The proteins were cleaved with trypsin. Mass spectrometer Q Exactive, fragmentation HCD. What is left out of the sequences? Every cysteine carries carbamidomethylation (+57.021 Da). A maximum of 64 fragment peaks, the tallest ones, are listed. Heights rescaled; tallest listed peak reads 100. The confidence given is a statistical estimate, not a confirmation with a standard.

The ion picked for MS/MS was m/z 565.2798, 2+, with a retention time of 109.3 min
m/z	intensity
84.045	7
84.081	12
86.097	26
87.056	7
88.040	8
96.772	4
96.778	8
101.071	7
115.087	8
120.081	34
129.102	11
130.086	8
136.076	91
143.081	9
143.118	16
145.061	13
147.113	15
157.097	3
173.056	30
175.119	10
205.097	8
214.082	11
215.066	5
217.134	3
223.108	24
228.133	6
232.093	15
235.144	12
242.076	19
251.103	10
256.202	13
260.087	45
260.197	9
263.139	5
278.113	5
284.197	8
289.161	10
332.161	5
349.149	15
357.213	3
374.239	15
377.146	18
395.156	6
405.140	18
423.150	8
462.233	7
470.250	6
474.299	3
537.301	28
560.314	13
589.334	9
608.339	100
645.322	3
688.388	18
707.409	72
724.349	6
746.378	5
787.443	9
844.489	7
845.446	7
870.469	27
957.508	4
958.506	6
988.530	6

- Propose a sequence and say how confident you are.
  DGSYVAYNLK (confidence 99%)

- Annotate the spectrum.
  Imm-K-NH3: 84.081
Imm-L/I: 86.097
Imm-N: 87.056
a1: 88.040
y1-H2O: 129.102
y1-NH3: 130.086
Imm-Y: 136.076
a2: 145.061
y1: 147.113
b2: 173.056
int. SY-CO: 223.108
int. NL: 228.133
a3: 232.093
int. YV-CO: 235.144
b3-H2O: 242.076
int. SY: 251.103
b3: 260.087
y2: 260.197
int. YV: 263.139
int. YN: 278.113
int. AYN: 349.149
y3-NH3: 357.213
y3: 374.239
a4: 395.156
b4-H2O: 405.140
b4: 423.150
int. AYNL: 462.233
y8-H2O^2+: 470.250
y4: 537.301
y5: 608.339
y6: 707.409
y7: 870.469
y8: 957.508

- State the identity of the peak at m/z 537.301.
  That peak, m/z 537.301, is y4: the last 4 residues (YNLK), charge 1+.

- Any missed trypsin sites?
  There are none.

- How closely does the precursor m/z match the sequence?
  The computed m/z is 565.2798; the error is therefore -0.1 ppm.

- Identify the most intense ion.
  mz=608.339; ion=y5; description=the last 5 residues (AYNLK), charge 1+